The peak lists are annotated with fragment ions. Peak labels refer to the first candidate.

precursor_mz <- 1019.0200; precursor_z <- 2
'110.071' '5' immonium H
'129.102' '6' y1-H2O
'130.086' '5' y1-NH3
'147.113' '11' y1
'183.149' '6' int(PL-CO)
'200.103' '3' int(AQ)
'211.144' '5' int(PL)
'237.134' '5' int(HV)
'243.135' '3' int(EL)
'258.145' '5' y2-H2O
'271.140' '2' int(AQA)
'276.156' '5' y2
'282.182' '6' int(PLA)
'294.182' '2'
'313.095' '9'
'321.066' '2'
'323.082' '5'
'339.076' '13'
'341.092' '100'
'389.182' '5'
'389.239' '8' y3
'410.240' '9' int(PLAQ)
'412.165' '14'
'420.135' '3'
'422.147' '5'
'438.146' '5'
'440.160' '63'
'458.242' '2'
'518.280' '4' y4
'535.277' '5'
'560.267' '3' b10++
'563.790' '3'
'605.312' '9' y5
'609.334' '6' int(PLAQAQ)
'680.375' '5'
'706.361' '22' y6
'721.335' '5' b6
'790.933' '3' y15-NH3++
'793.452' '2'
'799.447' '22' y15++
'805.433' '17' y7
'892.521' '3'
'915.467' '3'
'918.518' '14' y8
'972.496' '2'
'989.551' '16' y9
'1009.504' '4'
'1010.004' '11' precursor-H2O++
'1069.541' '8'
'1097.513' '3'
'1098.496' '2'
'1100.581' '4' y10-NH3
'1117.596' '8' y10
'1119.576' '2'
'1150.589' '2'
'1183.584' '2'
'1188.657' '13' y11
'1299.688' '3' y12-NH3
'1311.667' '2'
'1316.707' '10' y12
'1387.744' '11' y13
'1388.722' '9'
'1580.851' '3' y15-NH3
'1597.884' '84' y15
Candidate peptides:
- (carb)-C(cam)HVPLAQAQALVTSELEK (0.90)
Elemental formula: C87H145N25O29S
Monoisotopic mass: 2036.0361 Da
Source protein: Protein FAM136A (FAM136A, Q96C01)
Organism: Homo sapiens

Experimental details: The sample was sourced from Homo sapiens. The peptides result from digestion with trypsin. How were the ions fragmented? By HCD.